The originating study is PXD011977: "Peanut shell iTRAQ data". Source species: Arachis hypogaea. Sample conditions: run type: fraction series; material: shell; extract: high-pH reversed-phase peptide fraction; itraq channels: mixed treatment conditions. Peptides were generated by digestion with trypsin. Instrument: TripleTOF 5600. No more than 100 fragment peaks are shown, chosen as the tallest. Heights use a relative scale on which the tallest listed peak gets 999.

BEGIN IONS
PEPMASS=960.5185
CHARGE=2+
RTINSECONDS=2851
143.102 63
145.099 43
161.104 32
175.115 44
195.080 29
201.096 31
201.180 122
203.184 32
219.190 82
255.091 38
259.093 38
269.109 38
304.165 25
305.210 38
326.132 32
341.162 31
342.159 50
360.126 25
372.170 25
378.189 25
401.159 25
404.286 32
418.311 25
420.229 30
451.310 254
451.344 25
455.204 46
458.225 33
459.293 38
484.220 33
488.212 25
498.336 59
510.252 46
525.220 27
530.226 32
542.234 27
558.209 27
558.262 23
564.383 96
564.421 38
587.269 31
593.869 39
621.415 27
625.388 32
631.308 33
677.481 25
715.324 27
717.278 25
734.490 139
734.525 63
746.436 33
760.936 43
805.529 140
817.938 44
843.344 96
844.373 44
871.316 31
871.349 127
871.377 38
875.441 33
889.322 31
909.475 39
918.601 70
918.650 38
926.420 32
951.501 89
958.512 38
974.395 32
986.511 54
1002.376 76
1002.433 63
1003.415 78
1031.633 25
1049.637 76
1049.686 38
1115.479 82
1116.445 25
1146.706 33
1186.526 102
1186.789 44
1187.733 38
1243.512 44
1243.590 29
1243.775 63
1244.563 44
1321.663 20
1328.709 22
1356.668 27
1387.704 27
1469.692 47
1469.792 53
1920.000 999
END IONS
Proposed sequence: LGDDEFGHMLAGILK(+304.21)
Assignment confidence: 0.99
PTMs: an iTRAQ 8-plex tag on K15
Molecular formula: C79[13C]7H138N21[15N]O25S
Calculated monoisotopic mass: 1919.0129 Da
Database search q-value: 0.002
Observed mass: 1919.022 Da
Order taken from the database: L1-G2, E5-G7
Annotation: 305.210: whole tag | 401.159: b4 | 451.310: y1 | 593.869: y8^2 | 677.481: y3 | 734.490: y4 | 805.529: y5 | 817.938: y12^2 | 871.349: b8 | 875.441: y13^2 | 951.501: parent-H2O^2 | 974.395: a9 | 1002.376: b9 | 1049.686: y7 | 1115.479: b10 | 1186.526: b11 | 1243.512: b12 | 1469.692: b14 | 1920.000: parent